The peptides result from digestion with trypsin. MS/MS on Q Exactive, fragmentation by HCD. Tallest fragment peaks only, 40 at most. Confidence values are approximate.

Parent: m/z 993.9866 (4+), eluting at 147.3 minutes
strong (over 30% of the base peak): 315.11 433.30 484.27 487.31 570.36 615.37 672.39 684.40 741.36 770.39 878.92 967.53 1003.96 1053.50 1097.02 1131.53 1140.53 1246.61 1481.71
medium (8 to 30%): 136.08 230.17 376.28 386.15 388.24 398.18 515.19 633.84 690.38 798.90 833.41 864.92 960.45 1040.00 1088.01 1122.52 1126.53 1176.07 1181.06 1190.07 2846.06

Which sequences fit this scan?
1) [TMT6plex]-SAVQGPPERDLC[Carbamidomethyl]GC[Carbamidomethyl]YSVSSVLPGC[Carbamidomethyl]AEPWNHGK[TMT6plex] | 99%

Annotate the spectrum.
136.08 (immonium Y) | 230.17 (whole tag) | 315.11 (internal-PGC[Carbamidomethyl]) | 376.28 (y1) | 386.15 (internal-PGC[Carbamidomethyl]A) | 388.24 (b2) | 398.18 (internal-PWN) | 433.30 (y2) | 484.27 (y6++) | 487.31 (b3) | 515.19 (internal-PGC[Carbamidomethyl]AE) | 570.36 (y3) | 615.37 (b4) | 633.84 (b10++) | 672.39 (b5) | 684.40 (y4) | 690.38 (b11++) | 741.36 (y11++) | 770.39 (b12++) | 798.90 (b13++) | 878.92 (b14++) | 960.45 (b15++) | 967.53 (y6) | 1003.96 (b16++) | 1053.50 (b17++) | 1088.01 (b18-H2O++) | 1097.02 (b18++) | 1131.53 (b19-H2O++) | 1140.53 (b19++) | 1181.06 (b20-H2O++) | 1190.07 (b20++) | 1246.61 (b21++) | 1481.71 (y11)

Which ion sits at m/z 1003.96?
m/z 1003.96 is assigned as b16++, that is, the first 16 residues (SAVQGPPERDLCGCYS), charge 2+.

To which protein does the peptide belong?
Immunoglobulin heavy constant alpha 1 (IGHA1, P01876), residues 169 to 200.

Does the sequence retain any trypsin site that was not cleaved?
1 altogether: after R9.